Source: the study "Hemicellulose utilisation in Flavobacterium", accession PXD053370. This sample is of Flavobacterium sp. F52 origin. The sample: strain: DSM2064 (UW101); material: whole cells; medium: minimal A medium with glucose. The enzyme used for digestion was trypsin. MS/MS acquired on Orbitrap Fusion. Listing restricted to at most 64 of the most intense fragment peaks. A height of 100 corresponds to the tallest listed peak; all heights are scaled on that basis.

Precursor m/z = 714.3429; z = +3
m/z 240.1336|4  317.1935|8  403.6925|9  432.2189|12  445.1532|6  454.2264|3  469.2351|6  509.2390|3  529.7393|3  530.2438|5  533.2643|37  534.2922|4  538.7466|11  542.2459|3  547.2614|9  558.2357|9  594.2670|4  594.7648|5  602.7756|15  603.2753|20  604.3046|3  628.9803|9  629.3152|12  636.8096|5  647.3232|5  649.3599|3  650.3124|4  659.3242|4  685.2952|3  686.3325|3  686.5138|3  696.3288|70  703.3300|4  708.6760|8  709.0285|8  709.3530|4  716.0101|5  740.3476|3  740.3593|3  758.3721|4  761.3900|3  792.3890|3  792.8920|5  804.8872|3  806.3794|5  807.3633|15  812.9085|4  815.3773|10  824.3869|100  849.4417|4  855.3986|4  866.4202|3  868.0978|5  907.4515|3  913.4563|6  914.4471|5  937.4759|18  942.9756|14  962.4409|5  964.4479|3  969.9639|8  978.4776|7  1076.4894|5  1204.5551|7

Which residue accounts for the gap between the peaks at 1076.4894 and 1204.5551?
Delta = 128.0657; match: glutamine (Q) (residue mass 128.0586).

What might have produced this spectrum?
GEEELKEFNQIQYTDAAR, 99%

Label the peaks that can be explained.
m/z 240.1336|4 [n/a]  317.1935|8 [y3]  403.6925|9 [y7-H2O++]  432.2189|12 [y4]  445.1532|6 [b4]  454.2264|3 [n/a]  469.2351|6 [y8++]  509.2390|3 [n/a]  529.7393|3 [b9-H2O++]  530.2438|5 [b9-NH3++]  533.2643|37 [y5]  534.2922|4 [n/a]  538.7466|11 [b9++]  542.2459|3 [n/a]  547.2614|9 [n/a]  558.2357|9 [b5]  594.2670|4 [b10-NH3++]  594.7648|5 [b10-NH3++ M+1]  602.7756|15 [b10++]  603.2753|20 [b10++ M+1]  604.3046|3 [n/a]  628.9803|9 [n/a]  629.3152|12 [n/a]  636.8096|5 [n/a]  647.3232|5 [n/a]  649.3599|3 [n/a]  650.3124|4 [b11-H2O++]  659.3242|4 [b11++]  685.2952|3 [n/a]  686.3325|3 [b6]  686.5138|3 [n/a]  696.3288|70 [y6]  703.3300|4 [n/a]  708.6760|8 [precursor-NH3+++]  709.0285|8 [n/a]  709.3530|4 [n/a]  716.0101|5 [n/a]  740.3476|3 [n/a]  740.3593|3 [n/a]  758.3721|4 [n/a]  761.3900|3 [n/a]  792.3890|3 [y13++]  792.8920|5 [y13++ M+1]  804.8872|3 [b13++]  806.3794|5 [y7-H2O]  807.3633|15 [y7-NH3]  812.9085|4 [n/a]  815.3773|10 [b7]  824.3869|100 [y7]  849.4417|4 [n/a]  855.3986|4 [b14++]  866.4202|3 [n/a]  868.0978|5 [n/a]  907.4515|3 [n/a]  913.4563|6 [y15++]  914.4471|5 [n/a]  937.4759|18 [y8]  942.9756|14 [n/a]  962.4409|5 [b8]  964.4479|3 [n/a]  969.9639|8 [n/a]  978.4776|7 [n/a]  1076.4894|5 [b9]  1204.5551|7 [b10]

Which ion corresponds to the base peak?
m/z 824.3869 is y7: the last 7 residues (QYTDAAR), charge 1+.

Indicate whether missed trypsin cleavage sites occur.
1, C-terminal to K6.